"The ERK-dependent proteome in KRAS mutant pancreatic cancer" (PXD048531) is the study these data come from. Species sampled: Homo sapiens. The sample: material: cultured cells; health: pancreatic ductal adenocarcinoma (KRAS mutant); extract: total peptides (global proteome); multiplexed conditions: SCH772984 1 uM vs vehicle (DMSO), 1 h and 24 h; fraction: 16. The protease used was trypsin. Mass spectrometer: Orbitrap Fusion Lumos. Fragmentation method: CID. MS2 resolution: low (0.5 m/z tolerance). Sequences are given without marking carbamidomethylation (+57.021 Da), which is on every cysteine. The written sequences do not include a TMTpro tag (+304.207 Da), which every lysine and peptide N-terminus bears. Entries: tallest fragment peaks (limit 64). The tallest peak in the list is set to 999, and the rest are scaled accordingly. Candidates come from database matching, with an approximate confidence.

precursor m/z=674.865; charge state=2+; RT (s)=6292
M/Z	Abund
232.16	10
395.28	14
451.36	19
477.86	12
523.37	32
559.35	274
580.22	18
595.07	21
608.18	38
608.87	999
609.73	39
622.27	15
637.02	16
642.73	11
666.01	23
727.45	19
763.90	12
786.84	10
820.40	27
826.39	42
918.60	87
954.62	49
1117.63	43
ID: GFAFVQYVN
P(correct): 0.90
Modified residues: only the fixed ones | Chemical formula: C59[13C]7H94N12[15N]2O16 | Intensity explained: 13% | Bonds covered: 4 of 8 | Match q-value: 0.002 | Protein: Heterogeneous nuclear ribonucleoproteins C1/C2 (HNRNPC, P07910) | Precursor neutral mass: 1347.715 Da
What each peak is: 232.16 y2; 395.28 y3; 523.37 y4; 727.45 b4; 826.39 b5; 954.62 b6; 1117.63 b7; 666.01 precursor-H2O++